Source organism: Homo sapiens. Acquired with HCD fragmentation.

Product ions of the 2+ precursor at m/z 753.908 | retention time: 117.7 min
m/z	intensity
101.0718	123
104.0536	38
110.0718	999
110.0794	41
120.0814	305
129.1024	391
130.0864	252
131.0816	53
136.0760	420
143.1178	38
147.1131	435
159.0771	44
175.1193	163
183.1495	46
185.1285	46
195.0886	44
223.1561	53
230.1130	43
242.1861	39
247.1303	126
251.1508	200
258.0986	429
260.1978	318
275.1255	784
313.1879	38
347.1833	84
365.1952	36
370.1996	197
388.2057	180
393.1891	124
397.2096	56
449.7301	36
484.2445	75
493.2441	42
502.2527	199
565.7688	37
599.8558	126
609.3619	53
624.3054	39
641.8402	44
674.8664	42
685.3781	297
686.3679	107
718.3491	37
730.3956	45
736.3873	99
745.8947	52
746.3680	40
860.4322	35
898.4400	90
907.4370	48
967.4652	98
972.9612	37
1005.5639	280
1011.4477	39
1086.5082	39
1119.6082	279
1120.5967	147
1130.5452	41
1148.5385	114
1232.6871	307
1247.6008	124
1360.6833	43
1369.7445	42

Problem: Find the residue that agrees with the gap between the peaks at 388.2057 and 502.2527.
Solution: Gap 114.0470: asparagine (N), residue mass 114.0429.

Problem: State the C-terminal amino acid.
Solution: Lysine (K).

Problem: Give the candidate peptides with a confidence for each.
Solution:
#1 HHLNPLADSYVLK, probability 99%

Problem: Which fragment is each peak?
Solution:
* 110.0718 = H immonium
* 275.1255 = b2
* 147.1131 = y1
* 136.0760 = Y immonium
* 129.1024 = y1-H2O
* 260.1978 = y2
* 1232.6871 = y11
* 685.3781 = y12^2+
* 1005.5639 = y9
* 1119.6082 = y10
* 130.0864 = y1-NH3
* 251.1508 = int. HL
* 502.2527 = b4
* 370.1996 = b3-H2O
* 388.2057 = b3
* 247.1303 = a2
* 1247.6008 = b11
* 1148.5385 = b10
* 967.4652 = b9-H2O
* 898.4400 = b8
* 484.2445 = b4-H2O
* 397.2096 = int. PLAD
* 223.1561 = int. HL-CO
* 609.3619 = y5
* 185.1285 = int. LA
* 1360.6833 = b12
* 493.2441 = b9^2+
* 1369.7445 = y12
* 1130.5452 = b10-H2O
* 624.3054 = b11^2+
* 242.1861 = y2-H2O
* 565.7688 = b10-H2O^2+
* 365.1952 = int. HLN
* 449.7301 = b8^2+

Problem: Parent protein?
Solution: AT-rich interactive domain-containing protein 5B (ARID5B, Q14865), residues 791 to 803.